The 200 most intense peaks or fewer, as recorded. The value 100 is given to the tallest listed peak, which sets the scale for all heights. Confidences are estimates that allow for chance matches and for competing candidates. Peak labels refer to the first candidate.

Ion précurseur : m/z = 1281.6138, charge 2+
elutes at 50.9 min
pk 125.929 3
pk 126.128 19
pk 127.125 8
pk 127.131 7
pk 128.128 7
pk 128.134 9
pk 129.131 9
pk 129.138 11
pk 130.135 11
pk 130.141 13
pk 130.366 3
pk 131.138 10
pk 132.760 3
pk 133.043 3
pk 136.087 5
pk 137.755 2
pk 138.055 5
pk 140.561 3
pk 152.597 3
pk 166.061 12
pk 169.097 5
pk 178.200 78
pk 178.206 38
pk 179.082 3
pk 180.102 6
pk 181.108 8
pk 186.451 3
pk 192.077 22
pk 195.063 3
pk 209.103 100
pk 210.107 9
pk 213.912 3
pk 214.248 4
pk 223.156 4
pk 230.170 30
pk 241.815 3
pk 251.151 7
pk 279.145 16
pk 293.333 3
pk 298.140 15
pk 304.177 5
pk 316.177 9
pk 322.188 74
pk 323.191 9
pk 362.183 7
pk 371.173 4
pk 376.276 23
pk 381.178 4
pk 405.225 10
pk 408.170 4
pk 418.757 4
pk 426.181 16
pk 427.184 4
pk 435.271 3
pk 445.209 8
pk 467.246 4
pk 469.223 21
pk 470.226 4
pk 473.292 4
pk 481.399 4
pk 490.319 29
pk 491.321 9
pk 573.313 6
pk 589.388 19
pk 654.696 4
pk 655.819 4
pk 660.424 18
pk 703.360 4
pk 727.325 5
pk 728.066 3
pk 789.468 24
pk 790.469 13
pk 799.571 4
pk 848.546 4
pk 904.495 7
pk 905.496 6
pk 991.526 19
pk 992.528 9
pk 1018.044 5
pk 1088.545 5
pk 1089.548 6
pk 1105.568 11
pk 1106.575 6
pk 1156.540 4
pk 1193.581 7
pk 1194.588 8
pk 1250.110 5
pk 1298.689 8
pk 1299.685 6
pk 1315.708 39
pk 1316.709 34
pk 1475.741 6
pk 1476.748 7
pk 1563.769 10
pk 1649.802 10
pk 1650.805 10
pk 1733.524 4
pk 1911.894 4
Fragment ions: 376.276 = y1+; 490.319 = y2+; 589.388 = y3+; 660.424 = y4+; 789.468 = y5+; 904.495 = y6+; 991.526 = y7+; 1105.568 = y8+; 1315.708 = y10+; 1475.741 = y11+; 1649.802 = y13+; 209.103 = b2+; 322.188 = b3+; 469.223 = b4+; 473.292 = y2-NH3+; 1088.545 = y8-NH3+; 1298.689 = y10-NH3+; 304.177 = b3-H2O+; 405.225 = b4-CH4SO+; 573.313 = b6-CH4SO+; 181.108 = a2+; 169.097 = internal PA; 223.156 = internal HI-CO; 251.151 = internal HI; 298.140 = internal PAE; 371.173 = internal C(cam)PL; 445.209 = internal PAEF; 133.043 = Imm-C(cam); 230.170 = tag ion; 126.128 = reporter; 127.125 = reporter; 127.131 = reporter; 128.128 = reporter; 128.134 = reporter; 129.131 = reporter; 129.138 = reporter; 130.135 = reporter; 130.141 = reporter; 131.138 = reporter; 210.107 = b2+ iso1; 323.191 = b3+ iso1; 470.226 = b4+ iso1; 491.321 = y2+ iso1; 790.469 = y5+ iso1; 905.496 = y6+ iso1; 992.528 = y7+ iso1; 1089.548 = y8-NH3+ iso1; 1106.575 = y8+ iso1; 1299.685 = y10-NH3+ iso1; 1316.709 = y10+ iso1; 1476.748 = y11+ iso1; 1650.805 = y13+ iso1
Peptide: AHIM(ox)PAEFSSC(cam)PLNSDEAVNK(tmt)
Estimated probability: 0.99
Close rivals: nothing close
Theoretical neutral mass: 2561.2093 Da; Error: +1.5 ppm; Share of listed intensity explained: 68%; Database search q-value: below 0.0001

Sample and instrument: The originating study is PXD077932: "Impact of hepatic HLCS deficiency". The sample was sourced from Mus musculus. The sample: run type: fraction series; material: liver; genotype: Hlcs floxed; time: 24 h fasted; tmt mix: eGFP-injected control and iCre-injected Hlcs liver knockout; fraction: 23. Digested with trypsin. The fragmentation method was HCD, and the measurements were made on Orbitrap Fusion Lumos.